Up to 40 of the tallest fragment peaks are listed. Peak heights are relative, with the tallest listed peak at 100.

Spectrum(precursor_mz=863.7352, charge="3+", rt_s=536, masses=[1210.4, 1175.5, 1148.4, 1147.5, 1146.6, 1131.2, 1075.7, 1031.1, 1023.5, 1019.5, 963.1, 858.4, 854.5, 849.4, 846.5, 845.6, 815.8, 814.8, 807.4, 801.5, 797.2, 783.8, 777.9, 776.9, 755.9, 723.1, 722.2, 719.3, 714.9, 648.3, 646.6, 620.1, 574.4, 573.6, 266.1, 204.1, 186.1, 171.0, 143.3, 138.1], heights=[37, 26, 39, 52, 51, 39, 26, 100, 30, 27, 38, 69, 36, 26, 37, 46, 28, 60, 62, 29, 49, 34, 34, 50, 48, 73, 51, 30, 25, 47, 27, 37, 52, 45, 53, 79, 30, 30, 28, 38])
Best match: AVASTVHNTHQPQAQQNEPSEC(cam)R
Confidence: 90%
Formula: C104H165N37O39S
Calculated monoisotopic mass: 2588.1786 Da
Matched intensity: 36%
Protein match: Papilin (PAPLN, O95428)
Neutral mass: 2588.184 Da
Residues the ladder does not order: A1-V2, T5-V6, H7-Q11, P12-A14, Q16-E18, P19-R23
Assigned peaks: 648.3: y5, 1019.5: y8, 1147.5: y9, 1031.1: y17++, 1131.2: y19++, 783.8: y20+++, 1210.4: y21++, 807.4: y21+++, 171.0: b2, 1146.6: b11, 573.6: b11++, 722.2: y12++ or b14++, 1148.4: y9 M+1

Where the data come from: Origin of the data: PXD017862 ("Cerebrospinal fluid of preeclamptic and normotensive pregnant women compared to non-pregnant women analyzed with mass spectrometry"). Organism(s): Homo sapiens. Sample conditions: material: cerebrospinal fluid; clinical group: non-pregnant. Peptides were generated by digestion with trypsin. Data were collected with HCD fragmentation on Orbitrap Fusion Lumos. Fragment masses are of low resolution, good to about 0.5 m/z.